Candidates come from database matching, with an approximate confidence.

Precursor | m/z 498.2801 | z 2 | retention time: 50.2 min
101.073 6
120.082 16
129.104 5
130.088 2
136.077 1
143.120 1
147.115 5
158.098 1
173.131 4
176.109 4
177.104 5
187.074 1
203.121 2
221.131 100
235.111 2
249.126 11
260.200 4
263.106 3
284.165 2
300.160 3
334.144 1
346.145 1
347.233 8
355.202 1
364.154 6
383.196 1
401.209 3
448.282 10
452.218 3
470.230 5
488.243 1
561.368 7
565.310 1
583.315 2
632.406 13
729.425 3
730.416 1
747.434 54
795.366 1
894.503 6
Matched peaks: 147.115 [y1], 260.200 [y2], 347.233 [y3], 448.282 [y4], 561.368 [y5], 632.406 [y6], 747.434 [y7], 894.503 [y8], 249.126 [b2], 364.154 [b3], 129.104 [y1-H2O], 130.088 [y1-NH3], 729.425 [y7-H2O], 346.145 [b3-H2O], 221.131 [a2], 187.074 [internal DA], 235.111 [internal FD-CO], 263.106 [internal FD], 300.160 [internal DAL], 334.144 [internal FDA], 401.209 [internal DALT], 120.082 [Imm-F]
Sequence: TFDALTSLK [99%]
Chemical formula: C45H74N10O15; Calculated mass: 994.5335 Da; Matched intensity: 86%; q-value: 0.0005; Neutral mass: 994.546 Da; Termini: one end was not made by the enzyme

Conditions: Experimental condition: material: bacterial cells; medium: meat simulation medium; time: exponential growth phase. Enzyme: trypsin. Acquisition: HCD on Q Exactive HF-X.